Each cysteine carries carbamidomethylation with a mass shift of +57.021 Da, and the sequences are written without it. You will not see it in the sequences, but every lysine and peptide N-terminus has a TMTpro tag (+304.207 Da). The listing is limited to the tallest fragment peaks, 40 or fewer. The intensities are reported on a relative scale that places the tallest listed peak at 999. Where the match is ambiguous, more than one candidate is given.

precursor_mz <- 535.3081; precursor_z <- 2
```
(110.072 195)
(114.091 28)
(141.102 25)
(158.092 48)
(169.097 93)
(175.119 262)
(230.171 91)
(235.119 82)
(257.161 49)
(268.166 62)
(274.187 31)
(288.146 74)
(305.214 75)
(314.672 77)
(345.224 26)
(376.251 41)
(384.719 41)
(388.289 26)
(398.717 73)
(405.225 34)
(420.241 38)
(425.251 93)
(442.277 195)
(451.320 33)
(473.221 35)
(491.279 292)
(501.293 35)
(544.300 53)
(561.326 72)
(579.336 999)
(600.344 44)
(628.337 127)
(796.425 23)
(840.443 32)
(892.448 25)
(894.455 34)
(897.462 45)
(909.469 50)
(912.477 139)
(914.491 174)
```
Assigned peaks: immonium H at 110.072, int. PA-CO at 141.102, y1-NH3 at 158.092, int. PA at 169.097, y1 at 175.119, int. HP at 235.119, y2-NH3 at 257.161, int. PAV at 268.166, y2 at 274.187, intact tag at 305.214, y3 at 345.224, b1 at 376.251, b5^2+ at 398.717, int. HPAV at 405.225, y4-NH3 at 425.251, y4 at 442.277, b2 at 491.279, y5 at 579.336, a3 at 600.344, b3 at 628.337, b5 at 796.425
Top hit: ADHPAVR (very high)
PTMs: only the fixed ones | Matched intensity: 72% | Bonds covered: 6 of 6 | From protein: CGG triplet repeat-binding protein 1 (CGGBP1, Q9UFW8) | Position in protein: 121-127

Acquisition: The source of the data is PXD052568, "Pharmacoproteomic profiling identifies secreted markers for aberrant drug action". Taxonomy: Homo sapiens. Sample details: strain: HepaRG. Protease: trypsin.